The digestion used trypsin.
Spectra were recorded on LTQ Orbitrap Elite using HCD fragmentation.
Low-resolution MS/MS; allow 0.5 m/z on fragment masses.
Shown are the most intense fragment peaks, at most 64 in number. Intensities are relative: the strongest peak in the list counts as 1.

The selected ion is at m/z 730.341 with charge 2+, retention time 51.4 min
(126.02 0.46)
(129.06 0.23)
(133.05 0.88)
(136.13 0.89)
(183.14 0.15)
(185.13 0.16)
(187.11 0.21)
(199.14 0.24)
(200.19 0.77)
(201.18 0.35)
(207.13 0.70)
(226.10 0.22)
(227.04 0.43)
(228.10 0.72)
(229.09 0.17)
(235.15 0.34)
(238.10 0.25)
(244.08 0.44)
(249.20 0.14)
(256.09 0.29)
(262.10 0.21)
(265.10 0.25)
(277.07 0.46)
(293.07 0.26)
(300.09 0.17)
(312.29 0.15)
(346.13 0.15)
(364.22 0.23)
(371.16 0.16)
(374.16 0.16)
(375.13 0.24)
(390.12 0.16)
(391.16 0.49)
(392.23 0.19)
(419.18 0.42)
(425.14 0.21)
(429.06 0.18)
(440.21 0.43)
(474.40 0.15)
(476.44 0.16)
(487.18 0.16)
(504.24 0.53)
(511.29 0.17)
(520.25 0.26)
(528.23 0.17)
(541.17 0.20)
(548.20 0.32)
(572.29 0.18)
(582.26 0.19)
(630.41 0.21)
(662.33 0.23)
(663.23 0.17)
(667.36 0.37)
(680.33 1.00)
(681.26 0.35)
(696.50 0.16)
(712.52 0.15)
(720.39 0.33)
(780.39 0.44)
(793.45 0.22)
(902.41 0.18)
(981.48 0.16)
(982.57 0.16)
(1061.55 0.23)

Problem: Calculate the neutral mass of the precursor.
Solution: It is 1458.667 Da, since (m/z − 1.00728) × 2 gives that value.

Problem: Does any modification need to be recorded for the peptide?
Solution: No modifications to list.

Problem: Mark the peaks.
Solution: 133.05 y1 +N; 262.10 y2 +E; 425.14 y3 +Y; 680.33 y6 +PSA; 793.45 y7 +L; 228.10 b2 +NI; 375.13 b3 +F; 504.24 b4 +E; 667.36 b5 +Y; 780.39 b6 +L; 487.18 b4-17; 200.19 a2; 136.13 imm Y; 681.26 y6 iso1

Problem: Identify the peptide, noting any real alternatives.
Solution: {"NIFEYLPSAYEN": "99%"}

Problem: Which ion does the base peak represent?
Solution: That peak, m/z 680.33, is y6: the last 6 residues (PSAYEN), charge 1+.

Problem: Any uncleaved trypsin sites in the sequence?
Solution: No site was missed.